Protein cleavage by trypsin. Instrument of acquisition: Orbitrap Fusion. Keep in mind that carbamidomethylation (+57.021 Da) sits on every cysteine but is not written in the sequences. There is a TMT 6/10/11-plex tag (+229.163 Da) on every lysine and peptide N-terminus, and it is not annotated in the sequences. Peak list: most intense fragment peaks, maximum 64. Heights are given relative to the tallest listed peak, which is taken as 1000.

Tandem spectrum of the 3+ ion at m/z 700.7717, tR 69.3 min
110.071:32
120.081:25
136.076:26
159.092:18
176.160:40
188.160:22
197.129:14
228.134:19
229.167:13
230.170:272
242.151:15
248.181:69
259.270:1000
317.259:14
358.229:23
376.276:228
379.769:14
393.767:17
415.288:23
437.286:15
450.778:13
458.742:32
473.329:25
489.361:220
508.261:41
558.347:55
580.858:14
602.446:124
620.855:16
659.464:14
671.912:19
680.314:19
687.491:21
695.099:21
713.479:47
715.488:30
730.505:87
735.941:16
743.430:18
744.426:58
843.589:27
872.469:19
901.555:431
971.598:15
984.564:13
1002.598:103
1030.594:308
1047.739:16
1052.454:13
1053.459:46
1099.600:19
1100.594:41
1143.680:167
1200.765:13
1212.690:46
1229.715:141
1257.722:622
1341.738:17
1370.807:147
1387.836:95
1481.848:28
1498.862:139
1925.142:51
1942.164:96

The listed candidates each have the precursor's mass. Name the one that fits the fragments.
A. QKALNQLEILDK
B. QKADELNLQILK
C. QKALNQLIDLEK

Option: B; peptide: QKADELNLQILK. Matching the b and y ions to the spectrum gives 4 for A, 14 for B and 4 for C.

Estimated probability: 99%
Annotated peaks:
228.134 int(LN)
230.170 cleaved tag
242.151 int(LQ)
358.229 b1
376.276 y1
393.767 b3++
489.361 y2
602.446 y3
620.855 b7-NH3++
687.491 a2
695.099 p-NH3+++
713.479 y4-NH3
715.488 b2
730.505 y4
843.589 y5
901.555 b4
1002.598 a5
1030.594 b5
1143.680 b6
1257.722 b7
1370.807 b8
1481.848 b9-NH3
1498.862 b9